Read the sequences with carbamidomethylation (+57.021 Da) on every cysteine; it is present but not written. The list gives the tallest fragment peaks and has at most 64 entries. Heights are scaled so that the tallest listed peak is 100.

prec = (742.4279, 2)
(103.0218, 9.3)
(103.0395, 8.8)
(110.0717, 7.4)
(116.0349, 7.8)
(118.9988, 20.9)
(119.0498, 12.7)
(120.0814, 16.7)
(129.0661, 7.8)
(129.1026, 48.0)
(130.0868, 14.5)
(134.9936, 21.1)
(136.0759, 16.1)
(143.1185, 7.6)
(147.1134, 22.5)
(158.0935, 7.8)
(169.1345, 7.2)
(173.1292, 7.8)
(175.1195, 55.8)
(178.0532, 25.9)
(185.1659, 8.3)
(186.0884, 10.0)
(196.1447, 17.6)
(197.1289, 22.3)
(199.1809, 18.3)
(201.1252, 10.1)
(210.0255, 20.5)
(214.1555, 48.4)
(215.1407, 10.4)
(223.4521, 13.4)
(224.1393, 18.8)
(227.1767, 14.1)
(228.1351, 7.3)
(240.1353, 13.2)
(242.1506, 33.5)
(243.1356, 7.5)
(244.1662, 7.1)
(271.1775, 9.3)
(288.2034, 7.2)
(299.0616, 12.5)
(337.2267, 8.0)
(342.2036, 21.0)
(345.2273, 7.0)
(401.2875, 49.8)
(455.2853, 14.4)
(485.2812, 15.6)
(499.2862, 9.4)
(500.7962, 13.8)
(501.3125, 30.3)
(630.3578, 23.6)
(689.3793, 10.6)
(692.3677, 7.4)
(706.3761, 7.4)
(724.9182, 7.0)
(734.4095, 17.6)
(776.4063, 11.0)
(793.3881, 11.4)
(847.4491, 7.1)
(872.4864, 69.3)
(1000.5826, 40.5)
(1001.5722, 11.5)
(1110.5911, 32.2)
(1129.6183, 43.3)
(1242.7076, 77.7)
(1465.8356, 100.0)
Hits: {"QIIEKELEGVGIR": "firm, 99%"}
Modified residues: none | Molecular formula: C65H114N18O21 | Calculated mass: 1482.8406 Da | Precursor mass error: +0.4 ppm | Explained intensity: 39% | Cleavages seen: 9 of 12 | Species: Saccharomyces cerevisiae | Precursor neutral mass: 1482.841 Da | Order taken from the database: Q1-I2, E6-L7, G9-V10
Explained peaks: y11 1242.71; y8 872.49; y1 175.12; a2 214.16; y10 1129.62; y9 1000.58; b2 242.15; y5 501.31; y6 630.36; b2-H2O 224.14; y9++ 500.80; y2-NH3 271.18; b3-H2O 337.23; y1-NH3 158.09; y2 288.20; y3 345.23

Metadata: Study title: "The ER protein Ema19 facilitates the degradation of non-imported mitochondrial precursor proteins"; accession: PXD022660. Species in the dataset: Chlamydomonas reinhardtii and Saccharomyces cerevisiae. Conditions of this sample: material: cell lysate; medium: full medium with 2% glucose; extract: GFP-Trap co-immunoprecipitation, on-bead tryptic digest. Proteolysis was carried out with trypsin. The data come from Q Exactive HF. Fragments with a clear isotope pattern were recalculated as singly charged ions.